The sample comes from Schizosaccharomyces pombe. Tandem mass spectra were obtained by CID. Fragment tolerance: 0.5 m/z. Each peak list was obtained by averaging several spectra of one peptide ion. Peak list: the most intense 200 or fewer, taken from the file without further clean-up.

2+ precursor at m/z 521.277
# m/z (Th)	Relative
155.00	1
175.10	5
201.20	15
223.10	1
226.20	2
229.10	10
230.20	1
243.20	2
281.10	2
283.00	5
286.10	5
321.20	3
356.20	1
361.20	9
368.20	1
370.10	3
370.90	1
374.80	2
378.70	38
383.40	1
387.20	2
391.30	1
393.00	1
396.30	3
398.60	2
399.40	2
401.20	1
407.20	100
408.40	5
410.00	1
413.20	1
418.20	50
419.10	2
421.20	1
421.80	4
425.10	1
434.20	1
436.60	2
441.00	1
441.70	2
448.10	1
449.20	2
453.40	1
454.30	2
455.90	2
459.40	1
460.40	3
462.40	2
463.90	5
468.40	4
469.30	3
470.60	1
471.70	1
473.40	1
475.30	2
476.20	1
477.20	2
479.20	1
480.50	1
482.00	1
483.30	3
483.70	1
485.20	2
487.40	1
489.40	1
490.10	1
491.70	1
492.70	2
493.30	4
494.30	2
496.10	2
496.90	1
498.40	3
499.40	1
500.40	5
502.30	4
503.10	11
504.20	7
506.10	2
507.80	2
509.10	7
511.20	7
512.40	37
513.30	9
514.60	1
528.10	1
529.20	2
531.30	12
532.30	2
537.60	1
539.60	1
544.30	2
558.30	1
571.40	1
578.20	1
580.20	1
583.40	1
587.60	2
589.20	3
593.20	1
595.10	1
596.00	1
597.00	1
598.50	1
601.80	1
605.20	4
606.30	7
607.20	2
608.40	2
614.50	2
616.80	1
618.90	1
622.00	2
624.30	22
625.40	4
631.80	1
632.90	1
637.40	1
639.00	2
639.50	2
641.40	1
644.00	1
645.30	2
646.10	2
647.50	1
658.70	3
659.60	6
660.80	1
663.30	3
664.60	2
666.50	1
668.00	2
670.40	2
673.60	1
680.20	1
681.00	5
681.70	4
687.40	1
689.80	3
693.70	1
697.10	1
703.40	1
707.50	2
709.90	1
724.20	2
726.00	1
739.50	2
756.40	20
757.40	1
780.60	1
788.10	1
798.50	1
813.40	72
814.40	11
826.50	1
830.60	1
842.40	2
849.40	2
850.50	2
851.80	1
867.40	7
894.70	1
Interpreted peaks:
y1	175.10
y2	361.20
y3	418.20
y4	531.30
y6	756.40
y6²⁺	378.70
y7	813.40
y7²⁺	407.20
b2	229.10
b3	286.10
b5	511.20
b6	624.30
b8	867.40
b5-H2O	493.30
b6-H2O	606.30
b7-H2O	663.30
b8-H2O	849.40
a2	201.20
prec-H2O²⁺	512.40
y3+i	419.10
y4+i	532.30
b6+i	625.40
y6+i	757.40
y7+i	814.40
Leading candidate: DLGPQIGWR (99%)
Formula: C47H72N14O13; Share of listed intensity explained: 63%; Backbone bonds with an ion: 6 of 8; Protein match: Putative enoyl reductase C646.07c (SPBC646.07c, O94511); Protein positions: 76-84; Species: Schizosaccharomyces pombe; Residues the ladder does not order: D1-L2, P4-Q5